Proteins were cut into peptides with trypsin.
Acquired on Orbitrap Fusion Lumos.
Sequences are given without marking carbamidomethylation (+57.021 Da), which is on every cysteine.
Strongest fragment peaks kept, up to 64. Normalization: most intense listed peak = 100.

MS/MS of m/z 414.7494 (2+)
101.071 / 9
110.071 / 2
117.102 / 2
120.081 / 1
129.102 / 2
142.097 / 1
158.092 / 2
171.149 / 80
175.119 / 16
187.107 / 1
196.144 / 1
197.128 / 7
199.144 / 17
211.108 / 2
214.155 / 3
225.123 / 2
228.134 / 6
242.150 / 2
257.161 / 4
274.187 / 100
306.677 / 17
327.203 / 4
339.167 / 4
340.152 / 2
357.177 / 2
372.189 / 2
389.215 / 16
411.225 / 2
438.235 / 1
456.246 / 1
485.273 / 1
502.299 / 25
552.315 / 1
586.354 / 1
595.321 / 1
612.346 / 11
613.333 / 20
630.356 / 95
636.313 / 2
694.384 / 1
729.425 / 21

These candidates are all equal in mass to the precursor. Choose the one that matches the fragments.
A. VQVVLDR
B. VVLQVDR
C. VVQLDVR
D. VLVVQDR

It's C: VVQLDVR.

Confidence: confident
Interpreted peaks: 101.071 = immonium Q; 158.092 = y1-NH3; 171.149 = a2; 175.119 = y1; 199.144 = b2; 214.155 = int QL-CO; 228.134 = int VQ; 242.150 = int QL; 257.161 = y2-NH3; 274.187 = y2; 306.677 = y5-H2O++; 327.203 = b3; 357.177 = int QLD; 372.189 = y3-NH3; 389.215 = y3; 456.246 = int VQLD; 485.273 = y4-NH3; 502.299 = y4; 612.346 = y5-H2O; 613.333 = y5-NH3; 630.356 = y5; 729.425 = y6